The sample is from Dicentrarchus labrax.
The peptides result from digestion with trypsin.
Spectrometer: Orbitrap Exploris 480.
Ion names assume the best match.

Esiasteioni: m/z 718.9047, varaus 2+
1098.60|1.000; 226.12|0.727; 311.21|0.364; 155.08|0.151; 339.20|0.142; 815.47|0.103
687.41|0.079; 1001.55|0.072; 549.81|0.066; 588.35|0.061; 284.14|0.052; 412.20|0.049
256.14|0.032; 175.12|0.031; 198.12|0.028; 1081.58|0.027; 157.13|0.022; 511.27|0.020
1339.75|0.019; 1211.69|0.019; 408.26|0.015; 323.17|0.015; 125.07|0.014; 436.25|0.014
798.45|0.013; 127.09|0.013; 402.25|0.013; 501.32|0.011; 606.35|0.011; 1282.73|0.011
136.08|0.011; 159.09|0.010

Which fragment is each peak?
y1 +R (175.12), y3 +QV (402.25), y4 +V (501.32), y5 +S (588.35), y6 +V (687.41), y7 +Q (815.47), y8 +W (1001.55), y9 +P (1098.60), y9++ (549.81), y10 +I (1211.69), y10++ (606.35), y11 +A (1282.73), y12 +G (1339.75), b2 +PG (155.08), b3 +A (226.12), b4 +I (339.20), b5 +P (436.25), y7-NH3 (798.45), y9-NH3 (1081.58), a2 (127.09), a3 (198.12), a4 (311.21), a5 (408.26), internal PW-CO (256.14), internal PW (284.14), internal PWQ (412.20), internal PWQV (511.27), Imm-W (159.09)

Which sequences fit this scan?
PGAIPWQVSVQVR, 0.99

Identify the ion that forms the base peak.
m/z 1098.60 is identified as y9, representing the last 9 residues (PWQVSVQVR), charge 1+.

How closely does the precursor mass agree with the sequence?
m/z (calc) = 718.9041; error = +0.9 ppm.

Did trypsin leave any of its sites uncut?
Missed sites: 0.

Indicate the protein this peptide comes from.
trypsin (A0A8C4NXA2), residues 342 to 354 (other genes whose proteins hold it: 1).